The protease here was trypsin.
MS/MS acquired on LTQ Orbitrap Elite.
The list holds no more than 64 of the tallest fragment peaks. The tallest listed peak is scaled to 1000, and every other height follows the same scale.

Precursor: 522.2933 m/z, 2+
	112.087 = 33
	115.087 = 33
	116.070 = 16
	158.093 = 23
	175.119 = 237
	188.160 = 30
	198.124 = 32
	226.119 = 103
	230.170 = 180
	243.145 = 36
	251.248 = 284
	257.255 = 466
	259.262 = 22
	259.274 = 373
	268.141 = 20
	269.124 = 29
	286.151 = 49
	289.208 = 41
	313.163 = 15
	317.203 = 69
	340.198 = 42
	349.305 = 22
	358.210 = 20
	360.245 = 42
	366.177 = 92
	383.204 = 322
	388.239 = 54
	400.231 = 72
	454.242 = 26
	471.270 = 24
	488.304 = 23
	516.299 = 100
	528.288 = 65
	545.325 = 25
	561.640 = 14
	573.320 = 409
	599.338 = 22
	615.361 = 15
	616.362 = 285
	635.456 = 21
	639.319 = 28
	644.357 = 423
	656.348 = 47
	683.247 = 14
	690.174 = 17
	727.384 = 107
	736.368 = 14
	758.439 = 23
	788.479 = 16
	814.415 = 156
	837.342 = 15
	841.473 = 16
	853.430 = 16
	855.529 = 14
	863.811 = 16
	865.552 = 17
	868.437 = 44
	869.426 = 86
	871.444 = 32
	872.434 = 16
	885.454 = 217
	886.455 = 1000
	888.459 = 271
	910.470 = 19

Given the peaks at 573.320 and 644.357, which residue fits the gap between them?
The spacing of 71.037 matches alanine (A), whose residue mass is 71.037.

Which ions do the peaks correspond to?
175.119 -> y1 +R; 400.231 -> y3 +PQ; 471.270 -> y4 +A; 528.288 -> y5 +G; 656.348 -> y6 +Q; 727.384 -> y7 +A; 317.203 -> b1 +[+229.1629]-S; 388.239 -> b2 +A; 516.299 -> b3 +Q; 573.320 -> b4 +G; 644.357 -> b5 +A; 158.093 -> y1-NH3; 286.151 -> y2-NH3; 383.204 -> y3-NH3; 454.242 -> y4-NH3; 639.319 -> y6-NH3; 289.208 -> a1; 360.245 -> a2; 488.304 -> a3; 545.325 -> a4; 616.362 -> a5; 226.119 -> int(GAP); 112.087 -> imm R-NH3; 230.170 -> cleaved tag

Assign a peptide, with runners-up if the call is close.
[+229.1629]-SAQGAPQR
Match confidence: 99%

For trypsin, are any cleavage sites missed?
Count: 0.

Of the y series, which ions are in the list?
y1, y3, y4, y5, y6 and y7.

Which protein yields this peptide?
Citrate transport protein (MGAL_10B017470, A0A8B6GQ82), residues 22 to 29.

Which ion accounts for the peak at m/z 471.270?
Ion y4 is the peak at m/z 471.270: the last 4 residues (APQR), charge 1+.